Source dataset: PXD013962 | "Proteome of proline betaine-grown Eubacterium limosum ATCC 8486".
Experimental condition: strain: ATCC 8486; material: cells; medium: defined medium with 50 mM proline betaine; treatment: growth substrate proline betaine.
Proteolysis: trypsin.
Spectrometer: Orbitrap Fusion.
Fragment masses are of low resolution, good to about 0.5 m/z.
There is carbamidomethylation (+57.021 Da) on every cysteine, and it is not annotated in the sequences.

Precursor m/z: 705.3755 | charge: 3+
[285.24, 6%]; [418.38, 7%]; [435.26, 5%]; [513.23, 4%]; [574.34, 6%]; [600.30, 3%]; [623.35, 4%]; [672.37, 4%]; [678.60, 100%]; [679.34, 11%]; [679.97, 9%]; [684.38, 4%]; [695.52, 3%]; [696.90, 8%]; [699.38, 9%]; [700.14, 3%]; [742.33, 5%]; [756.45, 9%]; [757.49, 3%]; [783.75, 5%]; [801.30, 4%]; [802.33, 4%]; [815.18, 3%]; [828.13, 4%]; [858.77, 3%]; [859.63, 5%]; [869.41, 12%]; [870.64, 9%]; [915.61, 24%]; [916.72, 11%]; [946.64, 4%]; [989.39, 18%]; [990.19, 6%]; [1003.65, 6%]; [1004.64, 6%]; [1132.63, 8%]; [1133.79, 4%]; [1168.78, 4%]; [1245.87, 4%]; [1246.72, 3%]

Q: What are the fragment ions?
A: 285.24: b2, 435.26: b8²⁺, 574.34: y5, 600.30: b5, 623.35: y12²⁺, 672.37: y6-NH3, 679.97: y13²⁺, 699.38: b6, 756.45: b7, 757.49: b7+i, 859.63: y8, 869.41: b8, 915.61: y18²⁺, 946.64: y9, 989.39: y19²⁺, 1003.65: y10, 1132.63: y11, 1133.79: y11+i, 1168.78: b11, 1245.87: y12, 1246.72: y12+i

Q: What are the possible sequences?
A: HFSDIVGIIEGSGLDEAVKK (secure, 99%)